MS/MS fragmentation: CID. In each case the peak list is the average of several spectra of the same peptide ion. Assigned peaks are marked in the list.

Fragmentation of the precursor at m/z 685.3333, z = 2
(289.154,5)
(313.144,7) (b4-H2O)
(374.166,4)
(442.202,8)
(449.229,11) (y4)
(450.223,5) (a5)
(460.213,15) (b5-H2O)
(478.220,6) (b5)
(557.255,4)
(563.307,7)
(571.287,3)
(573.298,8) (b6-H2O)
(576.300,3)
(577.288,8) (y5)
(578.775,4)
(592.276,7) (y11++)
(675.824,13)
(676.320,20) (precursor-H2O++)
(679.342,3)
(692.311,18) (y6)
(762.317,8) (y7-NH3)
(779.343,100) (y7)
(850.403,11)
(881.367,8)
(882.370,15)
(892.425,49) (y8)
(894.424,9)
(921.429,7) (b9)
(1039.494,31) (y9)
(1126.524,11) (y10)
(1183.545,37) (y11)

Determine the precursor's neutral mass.
Using (m/z − 1.00728) × 2, the mass is 1368.652 Da.

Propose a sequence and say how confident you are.
SVGSFISDQSQSK
Estimated probability: 0.99